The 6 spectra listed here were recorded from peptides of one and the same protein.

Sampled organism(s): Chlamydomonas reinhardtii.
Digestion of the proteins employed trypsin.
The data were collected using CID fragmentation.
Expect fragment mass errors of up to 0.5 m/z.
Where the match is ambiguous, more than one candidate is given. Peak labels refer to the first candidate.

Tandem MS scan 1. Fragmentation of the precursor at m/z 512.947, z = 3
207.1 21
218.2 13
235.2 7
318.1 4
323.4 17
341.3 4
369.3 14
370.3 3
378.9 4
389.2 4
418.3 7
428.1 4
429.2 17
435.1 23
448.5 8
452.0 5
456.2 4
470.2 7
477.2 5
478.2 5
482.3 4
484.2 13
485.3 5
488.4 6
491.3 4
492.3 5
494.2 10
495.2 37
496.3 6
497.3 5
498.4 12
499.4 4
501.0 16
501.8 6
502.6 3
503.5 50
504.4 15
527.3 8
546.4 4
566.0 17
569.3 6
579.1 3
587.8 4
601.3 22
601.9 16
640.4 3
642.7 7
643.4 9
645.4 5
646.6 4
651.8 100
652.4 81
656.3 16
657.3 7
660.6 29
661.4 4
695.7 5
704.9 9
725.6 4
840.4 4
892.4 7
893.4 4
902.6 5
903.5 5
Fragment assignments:
ion	m/z
y2 +AK	218.2
y4 +AE	418.3
y5 +K	546.4
y6 +V	645.4
y6^2	323.4
y8 +EE	903.5
y10^2 +VK	566.0
y11^2 +A	601.3
y12^2 +T	651.8
y13^2 +F	725.6
y13^3	484.2
b2 +SF	235.2
b8	892.4
b12^2	660.6
b4-H2O	389.2
a2	207.1
b8 13C	893.4
Best match: SFTAVKEEVKAEAK - 0.99

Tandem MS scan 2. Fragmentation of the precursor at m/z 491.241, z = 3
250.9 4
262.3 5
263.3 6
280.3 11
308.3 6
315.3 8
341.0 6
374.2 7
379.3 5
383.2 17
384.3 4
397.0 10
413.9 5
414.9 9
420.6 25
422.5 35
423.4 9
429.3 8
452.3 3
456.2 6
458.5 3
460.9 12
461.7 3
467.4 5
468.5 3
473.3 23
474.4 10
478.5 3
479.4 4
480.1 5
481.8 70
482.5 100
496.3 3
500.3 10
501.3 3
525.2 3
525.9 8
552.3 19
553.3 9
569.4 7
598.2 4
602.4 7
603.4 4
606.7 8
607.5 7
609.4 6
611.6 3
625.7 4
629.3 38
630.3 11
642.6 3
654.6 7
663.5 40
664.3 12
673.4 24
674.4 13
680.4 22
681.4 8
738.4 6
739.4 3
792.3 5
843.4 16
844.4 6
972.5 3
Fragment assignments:
ion	m/z
y4	552.3
y5 +Q	680.4
y6 +Y	843.4
y6^2	422.5
y7 +E	972.5
b4	429.3
b5 +A	500.3
b6 +E	629.3
b6^2	315.3
b7 +Y	792.3
b7^2	397.0
b8^2 +Q	460.9
b9^2 +E	525.2
b10^2 +Y	606.7
b11^2 +I	663.5
b5 13C	501.3
y4 13C	553.3
b6 13C	630.3
y5 13C	681.4
y6 13C	844.4
Best match: KANDAEYQEYIK - 0.99

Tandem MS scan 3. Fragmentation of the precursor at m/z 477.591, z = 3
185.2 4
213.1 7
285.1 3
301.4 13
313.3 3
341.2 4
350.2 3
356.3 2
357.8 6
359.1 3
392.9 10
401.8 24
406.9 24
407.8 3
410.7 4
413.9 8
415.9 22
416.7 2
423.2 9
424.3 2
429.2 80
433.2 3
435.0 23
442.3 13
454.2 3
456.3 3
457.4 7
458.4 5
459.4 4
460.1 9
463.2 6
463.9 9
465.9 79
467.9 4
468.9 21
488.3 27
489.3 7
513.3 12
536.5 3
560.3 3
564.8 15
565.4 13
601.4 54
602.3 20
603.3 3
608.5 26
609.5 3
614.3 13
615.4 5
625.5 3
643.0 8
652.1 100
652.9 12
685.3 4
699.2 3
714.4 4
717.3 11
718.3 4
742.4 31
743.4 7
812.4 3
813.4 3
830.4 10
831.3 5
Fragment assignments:
ion	m/z
y4	488.3
y5 +I	601.4
y6 +I	714.4
y9^2 +NKD	536.5
y10^2 +G	564.8
y11^2 +S	608.5
y12^2 +S	652.1
y12^3	435.0
b8	717.3
b8^2	359.1
b9 +I	830.4
b9^2	415.9
b4-H2O	285.1
y5^2 or b7^2	301.4
b9-H2O^2 or y7-NH3^2	406.9
y4 13C	489.3
b8 13C	718.3
b9 13C	831.3
Best match: GASSGNKDIINNLK - 0.99

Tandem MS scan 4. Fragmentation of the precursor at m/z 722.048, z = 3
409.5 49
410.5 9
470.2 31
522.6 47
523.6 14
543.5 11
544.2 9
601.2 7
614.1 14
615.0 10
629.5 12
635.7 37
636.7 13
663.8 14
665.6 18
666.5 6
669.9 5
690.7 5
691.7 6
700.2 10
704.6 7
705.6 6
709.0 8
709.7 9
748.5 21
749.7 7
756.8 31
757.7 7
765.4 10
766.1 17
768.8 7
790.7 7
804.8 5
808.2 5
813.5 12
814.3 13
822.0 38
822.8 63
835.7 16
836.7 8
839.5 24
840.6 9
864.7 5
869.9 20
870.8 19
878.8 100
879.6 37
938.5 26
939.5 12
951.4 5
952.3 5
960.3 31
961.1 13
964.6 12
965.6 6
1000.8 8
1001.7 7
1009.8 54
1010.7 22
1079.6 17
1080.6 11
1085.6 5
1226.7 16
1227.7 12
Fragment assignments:
ion	m/z
y3 +YVK	409.5
y4 +I	522.6
y5 +L	635.7
y6 +L	748.5
y7 +S	835.7
y8 +E	964.6
y9 +D	1079.6
y10 +F	1226.7
y10^2	614.1
y11^2 +V	663.8
y13^2 +PI	768.8
b5	629.5
b7 +PI	839.5
b8 +V	938.5
b8^2	470.2
b9 +F	1085.6
b9^2	543.5
b10^2 +D	601.2
b11^2 +E	665.6
b12^2 +S	709.0
b13^2 +L	765.4
b14^2 +L	822.0
b15^2 +I	878.8
b16^2 +Y	960.3
b17^2 +V	1009.8
b17-H2O^2	1000.8
y3 13C	410.5
y4 13C	523.6
y5 13C	636.7
y6 13C	749.7
y7 13C	836.7
b7 13C	840.6
b8 13C	939.5
y8 13C	965.6
y9 13C	1080.6
y10 13C	1227.7
Best match: DRNNEPIVFDESLLIYVK - 0.99

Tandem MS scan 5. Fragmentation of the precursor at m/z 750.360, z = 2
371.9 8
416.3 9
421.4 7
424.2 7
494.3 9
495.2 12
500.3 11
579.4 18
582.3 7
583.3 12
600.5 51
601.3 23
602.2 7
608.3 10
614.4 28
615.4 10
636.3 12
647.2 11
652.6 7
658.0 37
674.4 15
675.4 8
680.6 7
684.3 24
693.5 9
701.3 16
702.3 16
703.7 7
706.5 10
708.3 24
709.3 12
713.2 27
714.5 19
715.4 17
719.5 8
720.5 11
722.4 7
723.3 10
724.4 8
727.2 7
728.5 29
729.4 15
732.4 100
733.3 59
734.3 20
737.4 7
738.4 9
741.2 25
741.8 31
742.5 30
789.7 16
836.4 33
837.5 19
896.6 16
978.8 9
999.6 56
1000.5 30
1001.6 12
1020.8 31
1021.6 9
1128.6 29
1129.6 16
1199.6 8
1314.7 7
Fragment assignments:
ion	m/z
y3 +IKR	416.3
y4 +Y	579.4
y5 +E	708.3
y6 +Q	836.4
y7 +Y	999.6
y7^2	500.3
y8 +E	1128.6
y9 +A	1199.6
y9^2	600.5
y10 +D	1314.7
y10^2	658.0
b6-NH3	647.2
a6	636.3
p-H2O^2	741.8
y5 13C	709.3
y6 13C	837.5
y7 13C	1000.5
y8 13C	1129.6
Best match: ANDAEYQEYIKR - 0.99

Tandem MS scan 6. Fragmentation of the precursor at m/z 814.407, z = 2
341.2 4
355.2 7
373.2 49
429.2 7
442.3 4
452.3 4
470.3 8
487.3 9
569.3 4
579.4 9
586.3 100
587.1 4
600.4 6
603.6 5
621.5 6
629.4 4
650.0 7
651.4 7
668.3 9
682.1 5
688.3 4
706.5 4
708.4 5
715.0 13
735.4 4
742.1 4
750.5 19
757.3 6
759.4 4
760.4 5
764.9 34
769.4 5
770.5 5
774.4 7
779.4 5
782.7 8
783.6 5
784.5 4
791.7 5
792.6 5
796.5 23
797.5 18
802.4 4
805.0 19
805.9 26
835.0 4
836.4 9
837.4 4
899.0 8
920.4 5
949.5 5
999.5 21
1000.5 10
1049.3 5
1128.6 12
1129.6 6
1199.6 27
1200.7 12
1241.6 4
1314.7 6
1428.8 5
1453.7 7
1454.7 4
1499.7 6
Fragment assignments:
ion	m/z
y4	579.4
y5 +E	708.4
y6 +Q	836.4
y7 +Y	999.5
y8 +E	1128.6
y9 +A	1199.6
y9^2	600.4
y10 +D	1314.7
y11 +N	1428.8
y11^2	715.0
y12 +A	1499.7
y12^2	750.5
b4	429.2
b6 +AE	629.4
b8 +YQ	920.4
b9 +E	1049.3
b12 +YIK	1453.7
b7-H2O	774.4
y6 13C	837.4
y7 13C	1000.5
y8 13C	1129.6
y9 13C	1200.7
b12 13C	1454.7
Best match: KANDAEYQEYIKR - 0.99

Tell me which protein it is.
Uncharacterized protein (CHLRE_11g478800v5, A0A2K3D8I4).

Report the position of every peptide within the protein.
DRNNEPIVFDESLLIYVK (22-39), GASSGNKDIINNLK (87-100), KANDAEYQEYIK (272-283), KANDAEYQEYIKR (272-284), ANDAEYQEYIKR (273-284), SFTAVKEEVKAEAK (346-359).

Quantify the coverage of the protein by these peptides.
9% coverage, from 59 of 678 residues.